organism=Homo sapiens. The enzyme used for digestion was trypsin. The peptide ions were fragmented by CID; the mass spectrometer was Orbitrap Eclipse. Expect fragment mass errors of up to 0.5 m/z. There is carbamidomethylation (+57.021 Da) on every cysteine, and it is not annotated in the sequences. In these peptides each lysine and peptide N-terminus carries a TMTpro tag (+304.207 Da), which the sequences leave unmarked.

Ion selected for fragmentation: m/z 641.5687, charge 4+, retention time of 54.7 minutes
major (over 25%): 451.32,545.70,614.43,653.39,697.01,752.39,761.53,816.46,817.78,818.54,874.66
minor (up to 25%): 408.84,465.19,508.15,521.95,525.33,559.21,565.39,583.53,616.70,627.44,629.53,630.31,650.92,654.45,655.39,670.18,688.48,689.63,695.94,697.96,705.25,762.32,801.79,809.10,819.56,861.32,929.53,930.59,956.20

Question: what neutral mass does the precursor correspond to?
Neutral mass: 2562.246 Da; formula: (m/z − 1.00728) × 4.

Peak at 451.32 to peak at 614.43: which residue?
Between the peaks lies a gap of 163.11, matching tyrosine (Y), for which the residue mass is 163.06.

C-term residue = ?
Lysine, symbol K.

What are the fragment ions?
{"y1": 451.32, "y2": 614.43, "y8++": 616.70, "y9++": 697.01, "y10++": 761.53, "y11++": 817.78, "y12++": 874.66, "y13++": 956.20, "b2": 525.33, "b3": 653.39, "b4": 816.46, "b5": 929.53, "b11++": 861.32, "b3 isotope": 654.45, "b5 isotope": 930.59}

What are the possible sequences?
GYQYILECDHHGGDYK (0.99)

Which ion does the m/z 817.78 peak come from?
What appears at m/z 817.78 is y11++, namely the last 11 residues (LECDHHGGDYK), charge 2+.

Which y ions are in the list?
y1, y2, y8, y9, y10, y11, y12 and y13.

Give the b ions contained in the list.
b2, b3, b4, b5 and b11.

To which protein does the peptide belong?
Beta-crystallin A3 (CRYBA1, P05813), residues 178 to 193.